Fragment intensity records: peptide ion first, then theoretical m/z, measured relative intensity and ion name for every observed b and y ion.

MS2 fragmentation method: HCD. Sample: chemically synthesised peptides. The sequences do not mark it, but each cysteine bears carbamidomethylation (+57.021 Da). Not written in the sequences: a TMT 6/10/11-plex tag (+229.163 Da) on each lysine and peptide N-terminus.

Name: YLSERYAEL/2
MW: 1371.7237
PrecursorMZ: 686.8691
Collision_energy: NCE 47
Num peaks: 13
132.102 150 y1
261.145 20 y2
393.234 999 b1
439.750 170 b5++
495.245 20 y4
506.318 649 b2
593.350 539 b3
621.322 60 b8++
651.346 160 y5
722.392 350 b4
780.389 40 y6
867.421 200 y7
980.505 100 y8

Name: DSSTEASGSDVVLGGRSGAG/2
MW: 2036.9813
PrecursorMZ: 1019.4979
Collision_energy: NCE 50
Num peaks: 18
147.076 140 y2
204.098 50 y3
291.130 40 y4
345.197 999 b1
432.229 370 b2
447.231 40 y5
504.252 40 y6
519.261 330 b3
561.274 80 y7
620.309 250 b4
674.358 40 y8
749.352 410 b5
773.426 30 y9
820.389 130 b6
872.495 100 y10
907.421 40 b7
964.442 20 b8
1166.501 120 b10

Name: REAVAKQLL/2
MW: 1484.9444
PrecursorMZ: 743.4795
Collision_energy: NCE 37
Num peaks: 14
132.102 40 y1
386.271 450 b1
401.273 210 y5++
515.314 140 b2
557.361 370 b6++
586.351 90 b3
621.390 999 b7++
677.932 619 b8++
685.419 110 b4
730.502 180 y4
756.457 100 b5
801.540 230 y5
971.645 190 y7
1100.688 230 y8

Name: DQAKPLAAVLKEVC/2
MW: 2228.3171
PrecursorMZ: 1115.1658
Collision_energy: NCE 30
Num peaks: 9
345.197 125 b1
764.417 125 y4
877.501 125 y5
901.551 624 b4
912.090 375 b11++
943.071 749 y13++
976.611 874 b12++
1026.145 999 b13++
1328.781 375 y10

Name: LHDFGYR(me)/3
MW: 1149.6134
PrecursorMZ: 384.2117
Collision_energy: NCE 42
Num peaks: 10
189.135 380 y1
240.660 190 b2++
298.174 50 b3++
343.254 999 b1
352.198 70 y2
409.219 270 y3
480.313 80 b2
556.288 120 y4
595.340 40 b3
671.315 40 y5

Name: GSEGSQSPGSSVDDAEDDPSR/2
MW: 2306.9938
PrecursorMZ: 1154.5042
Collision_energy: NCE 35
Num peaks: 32
175.119 80 y1
287.192 30 b1
359.204 999 y3
374.224 30 b2
474.231 160 y4
503.266 90 b3
560.288 40 b4
589.258 40 y5
647.320 60 b5
718.300 10 y6
775.378 140 b6
789.337 200 y7
862.410 210 b7
904.364 130 y8
1016.485 20 b9
1019.391 20 y9
1103.517 30 b10
1118.460 10 y10
1190.549 30 b11
1205.492 20 y11
1289.617 30 b12
1292.524 10 y12
1349.545 20 y13
1404.644 90 b13
1446.598 110 y14
1519.671 100 b14
1533.630 40 y15
1590.708 10 b15
1719.751 20 b16
1805.742 20 y18
1834.778 60 b17
1949.805 120 b18

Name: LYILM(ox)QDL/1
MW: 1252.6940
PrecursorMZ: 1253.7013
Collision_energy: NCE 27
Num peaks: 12
343.254 270 b1
375.187 40 y3
506.318 549 b2
522.223 60 y4
619.402 989 b3
635.307 40 y5
732.486 999 b4
748.391 20 y6
879.521 410 b5
911.454 80 y7
1007.580 260 b6
1122.607 410 b7

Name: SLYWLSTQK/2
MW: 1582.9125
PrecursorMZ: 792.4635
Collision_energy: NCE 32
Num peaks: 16
317.202 589 b1
376.276 529 y1
430.286 809 b2
504.334 290 y2
593.350 999 b3
605.382 400 y3
692.414 989 y4
779.429 769 b4
805.498 819 y5
892.513 559 b5
979.545 200 b6
991.577 529 y6
1080.593 60 b7
1154.641 360 y7
1208.651 90 b8
1267.725 150 y8

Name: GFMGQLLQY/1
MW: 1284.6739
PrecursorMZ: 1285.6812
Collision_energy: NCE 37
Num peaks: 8
287.192 190 b1
434.260 390 b2
565.301 270 b3
622.322 350 b4
750.381 999 b5
863.465 350 b6
976.549 110 b7
1104.607 30 b8

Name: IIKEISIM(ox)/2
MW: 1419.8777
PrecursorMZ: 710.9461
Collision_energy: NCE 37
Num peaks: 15
166.053 130 y1
279.137 30 y2
343.254 220 b1
366.169 10 y3
456.338 120 b2
471.823 619 b4++
528.365 450 b5++
571.881 999 b6++
628.423 300 b7++
813.596 30 b3
942.639 110 b4
965.554 20 y6
1055.723 50 b5
1078.638 30 y7
1142.755 50 b6

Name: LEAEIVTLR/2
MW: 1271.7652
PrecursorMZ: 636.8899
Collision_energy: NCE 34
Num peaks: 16
175.119 999 y1
288.203 90 y2
343.254 420 b1
389.251 80 y3
472.297 380 b2
488.319 80 y4
543.334 120 b3
601.403 410 y5
672.377 769 b4
730.446 80 y6
785.461 559 b5
801.483 310 y7
884.529 380 b6
930.525 340 y8
985.577 220 b7
1098.661 90 b8

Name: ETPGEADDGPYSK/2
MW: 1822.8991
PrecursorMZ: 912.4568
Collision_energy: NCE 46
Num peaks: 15
359.213 999 b1
376.276 250 y1
460.260 330 b2
463.308 270 y2
614.335 80 b4
626.371 50 y3
723.424 90 y4
743.377 90 b5
780.445 230 y5
814.414 10 b6
895.472 30 y6
929.441 40 b7
1010.499 10 y7
1044.468 40 b8
1101.490 20 b9

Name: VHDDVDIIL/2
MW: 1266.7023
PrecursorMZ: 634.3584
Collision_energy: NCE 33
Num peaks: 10
245.186 50 y2
348.679 60 b4++
398.214 40 b5++
455.727 999 b6++
512.269 80 b7++
581.324 10 b3
696.351 20 b4
795.420 10 b5
910.447 160 b6
1023.531 70 b7

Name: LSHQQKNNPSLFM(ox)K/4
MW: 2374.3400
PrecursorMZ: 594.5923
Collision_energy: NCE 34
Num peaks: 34
262.159 30 y2++
284.176 40 b3++
335.693 180 y3++
343.254 40 b1
348.206 220 b4++
376.276 380 y1
392.235 30 y4++
394.245 100 b6+++
412.235 80 b5++
430.286 90 b2
432.259 150 b7+++
470.274 999 b8+++
484.278 130 y6++
502.624 180 b9+++
523.311 390 y2
531.635 360 b10+++
560.988 30 y10+++
567.345 250 b3
569.330 100 b11+++
590.864 90 b6++
603.675 20 y11+++
618.353 30 b12+++
647.885 160 b7++
667.364 10 b13+++
670.380 400 y3
695.404 50 b4
704.907 450 b8++
753.433 20 b9++
776.950 20 y9++
783.464 170 y4
796.949 110 b10++
853.491 60 b11++
870.496 50 y5
967.548 30 y6